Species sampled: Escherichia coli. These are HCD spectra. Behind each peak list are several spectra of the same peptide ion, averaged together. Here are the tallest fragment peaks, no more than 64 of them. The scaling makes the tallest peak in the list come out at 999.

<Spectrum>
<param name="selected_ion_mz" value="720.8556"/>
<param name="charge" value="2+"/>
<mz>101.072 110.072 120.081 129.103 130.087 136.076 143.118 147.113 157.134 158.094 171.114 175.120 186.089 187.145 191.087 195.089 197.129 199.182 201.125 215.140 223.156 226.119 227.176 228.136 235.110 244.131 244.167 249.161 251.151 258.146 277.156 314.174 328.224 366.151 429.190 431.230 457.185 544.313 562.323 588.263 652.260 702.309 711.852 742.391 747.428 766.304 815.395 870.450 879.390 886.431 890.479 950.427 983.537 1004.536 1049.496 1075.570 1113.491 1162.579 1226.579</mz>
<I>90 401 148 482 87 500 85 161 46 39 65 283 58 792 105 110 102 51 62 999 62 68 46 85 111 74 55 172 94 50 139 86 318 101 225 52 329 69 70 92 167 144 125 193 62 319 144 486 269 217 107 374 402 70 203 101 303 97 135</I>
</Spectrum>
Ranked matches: {"TLLYAINGGM[Oxidation]DEK": "high, 99%"}
PTMs: oxidation on M10; Chemical formula: C62H101N15O22S; Calculated monoisotopic mass: 1439.6966 Da; Share of listed intensity explained: 63%; Bonds covered: 7 of 12; Order not shown by the fragments: T1-L2, G8-E12
Explained peaks:
y1-H2O+	129.103
y1-NH3+	130.087
immonium Y	136.076
y1+	147.113
a2+	187.145
b2-H2O+	197.129
internal LL-CO	199.182
b2+	215.140
internal LL	227.176
internal IN	228.136
internal YA	235.110
internal LY-CO	249.161
y2-H2O+	258.146
internal LY	277.156
b3+	328.224
b5-H2O+	544.313
b5+	562.323
y6-CH4SO+	588.263
y6+	652.260
y7-CH4SO+	702.309
precursor-H2O++	711.852
y7+	766.304
y8-CH4SO+	815.395
y8+	879.390
y9-CH4SO+	886.431
y9+	950.427
y10-CH4SO+	1049.496
y10+	1113.491
y11-CH4SO+	1162.579
y11+	1226.579